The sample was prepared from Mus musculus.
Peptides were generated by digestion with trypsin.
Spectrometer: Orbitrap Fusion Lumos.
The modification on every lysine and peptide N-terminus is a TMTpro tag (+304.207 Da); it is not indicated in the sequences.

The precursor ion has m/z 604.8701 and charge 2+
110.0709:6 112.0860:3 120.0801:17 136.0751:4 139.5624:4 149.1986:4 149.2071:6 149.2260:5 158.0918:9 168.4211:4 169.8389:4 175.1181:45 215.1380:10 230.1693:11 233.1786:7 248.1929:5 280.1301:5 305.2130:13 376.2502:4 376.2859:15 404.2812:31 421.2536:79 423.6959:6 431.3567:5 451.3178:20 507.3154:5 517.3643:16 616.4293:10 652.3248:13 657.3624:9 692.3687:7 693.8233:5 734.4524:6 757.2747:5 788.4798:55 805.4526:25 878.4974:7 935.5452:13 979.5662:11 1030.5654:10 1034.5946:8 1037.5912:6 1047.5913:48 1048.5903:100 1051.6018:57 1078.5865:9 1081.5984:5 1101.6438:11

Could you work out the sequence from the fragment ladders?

A precursor at m/z 604.8701 with charge 2+ means a neutral mass of 1207.726 Da.

Series: y; read from: C-terminus; start: water plus a proton (19.018):
y1 175.1181: +156.1003 = R
y3 421.2536: +246.1355 = a gap, perhaps F + V
y ion 692.3687: +271.1151 = a gap, perhaps D + R
y ion 805.4526: +113.0839 = L/I
What remains between the final y ion and the whole peptide (MH+)? 403.28 = V with the terminal +304.21

b ladder as read from the N-terminus, with a proton (1.007) as the base:
b1 404.2812: +403.2739 = V with the terminal +304.21
b2 517.3643: +113.0831 = L/I
b3 616.4293: +99.0650 = V
b5 788.4798: +172.0505 = a gap, perhaps D + G
b6 935.5452: +147.0654 = F
Delta (MH+ - H2O - last b): 255.18 = a gap, perhaps R + V

The complement of y 175.1181 lies 99.08 from b 935.5452: V

Reading, N- to C-terminus: VLV[gap 172.0505]FVR (unresolved stretches are given as masses). Leu and Ile weigh the same, so both are written L.

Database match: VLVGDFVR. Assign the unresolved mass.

The gap of 172.0505 is GD, calculated 172.048.
Peptide mass: 1207.725 Da (calculated).

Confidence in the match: 98%
Peak assignments:
y1: 175.12
y3: 421.25
y6: 692.37
y7: 805.45
b1: 404.28
b2: 517.36
b3: 616.43
b5: 788.48
b6: 935.55
y1-NH3: 158.09
a1: 376.29
imm(R-NH3): 112.09
imm(F): 120.08
tag ion: 305.21